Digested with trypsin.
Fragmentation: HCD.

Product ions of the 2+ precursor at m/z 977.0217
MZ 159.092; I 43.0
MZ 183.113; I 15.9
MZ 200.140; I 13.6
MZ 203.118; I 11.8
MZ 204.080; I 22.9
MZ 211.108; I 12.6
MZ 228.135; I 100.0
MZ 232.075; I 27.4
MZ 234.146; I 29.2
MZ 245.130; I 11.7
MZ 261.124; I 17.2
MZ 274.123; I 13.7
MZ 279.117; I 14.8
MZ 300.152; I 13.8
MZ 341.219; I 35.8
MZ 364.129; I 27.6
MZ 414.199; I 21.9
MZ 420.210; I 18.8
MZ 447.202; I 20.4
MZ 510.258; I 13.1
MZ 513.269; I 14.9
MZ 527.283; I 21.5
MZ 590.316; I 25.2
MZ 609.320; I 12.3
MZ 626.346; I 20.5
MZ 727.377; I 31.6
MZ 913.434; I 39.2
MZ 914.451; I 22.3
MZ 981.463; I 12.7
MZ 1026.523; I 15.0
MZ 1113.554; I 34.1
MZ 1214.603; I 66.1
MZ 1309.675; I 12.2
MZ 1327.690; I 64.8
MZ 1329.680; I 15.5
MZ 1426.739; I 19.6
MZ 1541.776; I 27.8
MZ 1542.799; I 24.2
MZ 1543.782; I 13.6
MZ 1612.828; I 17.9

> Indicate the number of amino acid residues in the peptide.
It contains 19 residues.

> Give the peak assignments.
234.146 = y(2)+ +SK, 420.210 = y(4)+ +AD, 590.316 = y(6)+ +GI, 727.377 = y(7)+ +H, 913.434 = y(9)+ +GE, 1026.523 = y(10)+ +L, 1113.554 = y(11)+ +S, 1214.603 = y(12)+ +T, 1327.690 = y(13)+ +L, 1426.739 = y(14)+ +V, 1541.776 = y(15)+ +D, 1612.828 = y(16)+ +A, 228.135 = b(2)+ +LN, 341.219 = b(3)+ +L, 527.283 = b(5)+ +AD, 626.346 = b(6)+ +V, 1309.675 = y(13)-H2O+, 211.108 = b(2)-NH3+, 510.258 = b(5)-NH3+, 609.320 = b(6)-NH3+, 200.140 = a(2)+, 414.199 = NLAD internal

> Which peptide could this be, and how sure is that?
LNLADVLTSLGEHGIADSK 99%

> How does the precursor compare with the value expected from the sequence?
We calculate m/z 977.0180, so the error is +3.8 ppm.

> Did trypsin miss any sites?
It has none.

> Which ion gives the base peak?
Ion b(2)+ is the peak at m/z 228.135: the first 2 residues (LN), charge 1+.